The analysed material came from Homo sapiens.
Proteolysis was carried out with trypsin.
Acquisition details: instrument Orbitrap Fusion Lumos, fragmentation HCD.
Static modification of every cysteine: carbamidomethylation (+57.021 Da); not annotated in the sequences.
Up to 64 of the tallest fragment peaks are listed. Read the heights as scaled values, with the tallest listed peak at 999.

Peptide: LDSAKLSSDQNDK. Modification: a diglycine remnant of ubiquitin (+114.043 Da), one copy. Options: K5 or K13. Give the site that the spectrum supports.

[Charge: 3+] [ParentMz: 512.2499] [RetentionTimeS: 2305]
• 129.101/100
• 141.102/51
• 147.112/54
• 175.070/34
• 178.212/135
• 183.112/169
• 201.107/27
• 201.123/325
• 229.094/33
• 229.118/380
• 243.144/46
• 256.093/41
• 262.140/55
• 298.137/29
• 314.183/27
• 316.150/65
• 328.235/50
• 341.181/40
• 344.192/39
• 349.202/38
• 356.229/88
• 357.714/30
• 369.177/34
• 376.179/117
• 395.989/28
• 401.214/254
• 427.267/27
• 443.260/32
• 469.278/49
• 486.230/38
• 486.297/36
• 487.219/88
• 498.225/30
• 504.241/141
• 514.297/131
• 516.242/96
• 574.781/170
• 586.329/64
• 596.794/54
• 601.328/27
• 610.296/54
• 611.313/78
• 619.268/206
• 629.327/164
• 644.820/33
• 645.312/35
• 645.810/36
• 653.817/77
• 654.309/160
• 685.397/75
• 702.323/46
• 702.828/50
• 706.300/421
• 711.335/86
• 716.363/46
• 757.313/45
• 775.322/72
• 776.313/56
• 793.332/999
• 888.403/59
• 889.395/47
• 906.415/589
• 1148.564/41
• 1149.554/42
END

Ion(s) y6 at 706.300, y7 at 793.332 and y8 at 906.415: match for K5, no match for K13. Site = K5; peptide = LDSAK(gg)LSSDQNDK.

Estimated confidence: very strong
Peak annotations:
- y1, 147.112
- y2, 262.140
- y3, 376.179
- y4, 504.241
- y5, 619.268
- y6, 706.300
- y7, 793.332
- y8, 906.415
- y9, 1148.564
- y9^2, 574.781
- y10^2, 610.296
- y11^2, 653.817
- y12^2, 711.335
- b2, 229.118
- b3, 316.150
- b5, 629.327
- y1-H2O, 129.101
- y4-H2O, 486.230
- y4-NH3, 487.219
- y7-H2O, 775.322
- y7-NH3, 776.313
- y8-H2O, 888.403
- y8-NH3, 889.395
- y12-H2O^2, 702.323
- b3-H2O, 298.137
- b4-H2O, 369.177
- b5-H2O, 611.313
- a2, 201.123
- a5, 601.328
- internal SS, 175.070
- internal AK(gg), 314.183
- internal K(gg)L-CO, 328.235
- internal K(gg)L, 356.229
- internal SAK(gg), 401.214
- internal AK(gg)L, 427.267
- internal K(gg)LS, 443.260
- internal SAK(gg)L, 514.297
- internal DSAK(gg), 516.242
- y12-H2O^2 M+1, 702.828